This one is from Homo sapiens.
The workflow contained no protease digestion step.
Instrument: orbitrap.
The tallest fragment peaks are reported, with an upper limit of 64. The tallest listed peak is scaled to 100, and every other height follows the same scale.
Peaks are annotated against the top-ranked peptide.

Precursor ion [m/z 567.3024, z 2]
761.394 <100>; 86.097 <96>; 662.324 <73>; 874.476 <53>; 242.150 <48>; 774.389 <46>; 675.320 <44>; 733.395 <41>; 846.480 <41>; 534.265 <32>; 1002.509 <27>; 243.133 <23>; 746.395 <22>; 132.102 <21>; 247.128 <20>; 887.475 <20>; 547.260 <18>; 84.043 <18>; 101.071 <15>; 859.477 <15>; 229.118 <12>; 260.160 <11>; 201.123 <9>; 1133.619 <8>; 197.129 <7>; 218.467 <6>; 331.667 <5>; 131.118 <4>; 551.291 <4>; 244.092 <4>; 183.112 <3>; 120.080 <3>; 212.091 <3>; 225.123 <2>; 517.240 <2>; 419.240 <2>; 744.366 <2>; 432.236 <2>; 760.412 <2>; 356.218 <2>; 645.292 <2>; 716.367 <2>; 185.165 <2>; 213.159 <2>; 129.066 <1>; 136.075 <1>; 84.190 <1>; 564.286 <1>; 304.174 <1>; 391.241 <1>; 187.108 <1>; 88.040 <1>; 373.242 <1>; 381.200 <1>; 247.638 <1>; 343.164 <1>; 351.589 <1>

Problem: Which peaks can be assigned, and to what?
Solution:
| m/z | ion |
|---|---|
| 84.04 | imm(Q-NH3) |
| 86.10 | imm(L/I) |
| 88.04 | imm(D) |
| 101.07 | imm(Q) |
| 120.08 | imm(F) |
| 132.10 | y1 |
| 229.12 | y2-H2O |
| 247.13 | y2 |
| 304.17 | b2 |
| 432.24 | b3 |
| 547.26 | b4 |
| 675.32 | b5 |
| 746.40 | a6 |
| 774.39 | b6 |
| 859.48 | a7 |
| 887.48 | b7 |
| 1002.51 | b8 |

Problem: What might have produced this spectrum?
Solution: RFQDQVLDL (99%)

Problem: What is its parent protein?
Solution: Fanconi anemia group I protein (FANCI, Q9NVI1), residues 321 to 329.

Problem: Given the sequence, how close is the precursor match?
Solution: The error is +2.3 ppm relative to the theoretical m/z of 567.3011.

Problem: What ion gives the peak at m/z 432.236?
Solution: The ion at m/z 432.236 is b3, corresponding to the first 3 residues (RFQ), charge 1+.